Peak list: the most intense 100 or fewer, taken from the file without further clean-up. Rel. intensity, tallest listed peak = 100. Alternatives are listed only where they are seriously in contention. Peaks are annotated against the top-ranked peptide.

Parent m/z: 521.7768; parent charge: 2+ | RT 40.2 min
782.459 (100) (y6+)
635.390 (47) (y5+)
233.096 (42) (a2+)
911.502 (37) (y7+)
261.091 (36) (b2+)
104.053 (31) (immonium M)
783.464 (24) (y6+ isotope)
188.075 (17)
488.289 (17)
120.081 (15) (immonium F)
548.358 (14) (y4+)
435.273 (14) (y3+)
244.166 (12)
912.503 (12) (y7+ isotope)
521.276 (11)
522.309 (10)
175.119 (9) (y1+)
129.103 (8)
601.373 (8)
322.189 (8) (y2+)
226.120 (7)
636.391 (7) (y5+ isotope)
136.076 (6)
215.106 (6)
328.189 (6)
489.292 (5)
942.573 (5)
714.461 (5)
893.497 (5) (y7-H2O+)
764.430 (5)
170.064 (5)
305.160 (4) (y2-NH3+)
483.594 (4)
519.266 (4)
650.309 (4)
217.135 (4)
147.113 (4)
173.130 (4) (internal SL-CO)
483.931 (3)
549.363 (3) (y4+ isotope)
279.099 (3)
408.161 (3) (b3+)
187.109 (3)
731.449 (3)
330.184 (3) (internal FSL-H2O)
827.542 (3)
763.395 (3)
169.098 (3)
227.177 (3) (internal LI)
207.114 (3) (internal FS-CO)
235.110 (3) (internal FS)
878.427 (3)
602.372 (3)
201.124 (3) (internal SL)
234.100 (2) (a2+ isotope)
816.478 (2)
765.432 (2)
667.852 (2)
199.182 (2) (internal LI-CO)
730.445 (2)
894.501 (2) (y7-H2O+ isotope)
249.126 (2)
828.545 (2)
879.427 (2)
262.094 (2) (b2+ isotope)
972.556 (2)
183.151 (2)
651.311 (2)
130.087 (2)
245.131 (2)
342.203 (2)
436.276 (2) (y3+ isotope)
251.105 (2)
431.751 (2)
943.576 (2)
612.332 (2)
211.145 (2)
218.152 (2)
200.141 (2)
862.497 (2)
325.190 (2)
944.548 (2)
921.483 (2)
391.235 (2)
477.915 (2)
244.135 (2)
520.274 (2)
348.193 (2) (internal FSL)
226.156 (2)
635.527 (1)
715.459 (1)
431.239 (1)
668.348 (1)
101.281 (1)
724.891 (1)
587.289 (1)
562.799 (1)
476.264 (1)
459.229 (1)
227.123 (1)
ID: MEFSLIFR
ID confidence: high, 99%
Close rivals: none close
Modifications: none; Theoretical neutral mass: 1041.5317 Da; Mass error: +7.0 ppm; Explained intensity: 64%; Source protein: Transcriptional regulator, TetR family (DVU_2582, Q728M1); Location: 96-103; Organism: Nitratidesulfovibrio vulgaris; Residues the ladder does not order: none

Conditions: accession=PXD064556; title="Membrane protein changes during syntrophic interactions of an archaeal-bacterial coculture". The study's record names Nitratidesulfovibrio vulgaris str. Hildenborough and Methanococcus maripaludis S2. Sample details: material: whole cells; medium: CCMA medium, anaerobic, 37 °C; time: stationary phase. Digestion: trypsin. Instrument and fragmentation method: Orbitrap Exploris 480, HCD.